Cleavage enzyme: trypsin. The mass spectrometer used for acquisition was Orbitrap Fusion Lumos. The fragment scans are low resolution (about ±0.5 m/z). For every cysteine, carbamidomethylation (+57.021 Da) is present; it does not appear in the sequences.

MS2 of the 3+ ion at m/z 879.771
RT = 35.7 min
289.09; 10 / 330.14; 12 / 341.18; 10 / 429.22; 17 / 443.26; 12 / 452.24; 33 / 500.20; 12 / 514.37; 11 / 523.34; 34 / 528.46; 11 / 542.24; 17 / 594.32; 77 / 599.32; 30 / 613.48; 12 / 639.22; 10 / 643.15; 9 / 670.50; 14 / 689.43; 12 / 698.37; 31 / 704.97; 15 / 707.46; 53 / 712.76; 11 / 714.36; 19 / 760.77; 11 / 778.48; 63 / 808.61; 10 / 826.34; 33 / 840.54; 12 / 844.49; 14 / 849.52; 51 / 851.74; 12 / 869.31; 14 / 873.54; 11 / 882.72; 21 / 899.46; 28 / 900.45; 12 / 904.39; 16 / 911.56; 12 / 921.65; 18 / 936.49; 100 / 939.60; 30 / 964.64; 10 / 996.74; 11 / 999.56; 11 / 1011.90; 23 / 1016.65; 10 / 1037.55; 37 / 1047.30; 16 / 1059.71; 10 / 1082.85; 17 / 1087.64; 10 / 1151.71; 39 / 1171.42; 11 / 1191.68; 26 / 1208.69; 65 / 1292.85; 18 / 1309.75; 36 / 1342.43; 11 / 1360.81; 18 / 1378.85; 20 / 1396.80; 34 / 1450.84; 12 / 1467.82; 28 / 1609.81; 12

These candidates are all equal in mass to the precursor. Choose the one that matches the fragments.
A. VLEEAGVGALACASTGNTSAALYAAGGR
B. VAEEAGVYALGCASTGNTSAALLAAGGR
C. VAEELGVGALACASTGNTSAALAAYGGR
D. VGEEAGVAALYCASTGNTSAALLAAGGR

C. Count the b and y ions that match: 17 for A, 5 for B, 20 for C and 3 for D.

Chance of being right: 99%
Peak identities: 289.09 y3 | 429.22 b4 | 452.24 y4 | 514.37 a5 | 523.34 y5 | 542.24 b5 | 594.32 y6 | 599.32 b6 | 689.43 y7-H2O | 698.37 b7 | 707.46 y7 | 778.48 y8 | 826.34 b9 | 849.52 y9 | 851.74 b18++ | 911.56 a10 | 921.65 b20-H2O++ or b10-H2O | 936.49 y10 | 939.60 b10 | 1037.55 y11 | 1151.71 y12 | 1191.68 y13-NH3 | 1208.69 y13 | 1309.75 y14 | 1396.80 y15 | 1467.82 y16 | 1609.81 y17-H2O